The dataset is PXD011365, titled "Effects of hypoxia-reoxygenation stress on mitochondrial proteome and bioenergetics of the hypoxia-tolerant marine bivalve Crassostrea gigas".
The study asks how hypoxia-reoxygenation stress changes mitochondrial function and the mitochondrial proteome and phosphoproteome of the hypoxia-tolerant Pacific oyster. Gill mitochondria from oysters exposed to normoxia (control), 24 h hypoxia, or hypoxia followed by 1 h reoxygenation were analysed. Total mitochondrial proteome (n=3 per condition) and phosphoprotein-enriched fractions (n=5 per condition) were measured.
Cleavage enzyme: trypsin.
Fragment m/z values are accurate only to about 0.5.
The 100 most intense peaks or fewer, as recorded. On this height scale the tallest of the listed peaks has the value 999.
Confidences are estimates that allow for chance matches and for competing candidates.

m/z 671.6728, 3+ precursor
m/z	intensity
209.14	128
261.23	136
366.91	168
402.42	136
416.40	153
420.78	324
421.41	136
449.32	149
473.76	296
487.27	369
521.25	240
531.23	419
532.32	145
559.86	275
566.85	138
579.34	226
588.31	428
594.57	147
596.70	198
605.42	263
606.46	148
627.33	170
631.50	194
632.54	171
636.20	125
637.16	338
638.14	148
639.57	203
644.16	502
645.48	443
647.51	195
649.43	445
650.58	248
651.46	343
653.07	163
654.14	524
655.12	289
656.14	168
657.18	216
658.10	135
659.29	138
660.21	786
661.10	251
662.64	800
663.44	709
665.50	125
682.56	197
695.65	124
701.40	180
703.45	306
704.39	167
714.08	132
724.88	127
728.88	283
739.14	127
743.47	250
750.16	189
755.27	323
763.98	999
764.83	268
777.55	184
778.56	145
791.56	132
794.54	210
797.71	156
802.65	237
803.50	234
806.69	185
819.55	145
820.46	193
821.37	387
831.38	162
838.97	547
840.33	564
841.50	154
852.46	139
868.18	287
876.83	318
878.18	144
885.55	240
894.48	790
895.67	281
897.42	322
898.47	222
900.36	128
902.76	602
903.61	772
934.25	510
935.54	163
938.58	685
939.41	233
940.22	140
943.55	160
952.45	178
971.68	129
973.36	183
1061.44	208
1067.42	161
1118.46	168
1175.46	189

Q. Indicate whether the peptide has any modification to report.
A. Modifications to report: none.

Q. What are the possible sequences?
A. HAQALQTAMDDKTDILNK
Conf.: almost certain

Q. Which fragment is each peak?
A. 763.98 -> b14++ | 938.58 -> y17++ | 902.76 -> y16++ | 838.97 -> y15++ | 934.25 -> b17++ | 649.43 -> b6+ | 531.23 -> y9++ | 821.37 -> b8+ | 487.27 -> y4+ | 876.83 -> b16++ | 703.45 -> y6+ | 650.58 -> b6+ M+1 | 521.25 -> b5+ | 1061.44 -> y9+ | 820.46 -> b15++ | 952.45 -> b9+ | 704.39 -> y6+ M+1 | 831.38 -> y7+ | 1067.42 -> b10+ | 261.23 -> y2+ or b5++ | 209.14 -> b2+

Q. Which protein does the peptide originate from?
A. MICOS complex subunit MIC60 (A0A8W8IMY3), residues 202 to 219; the same sequence is also encoded elsewhere (other genes: 4).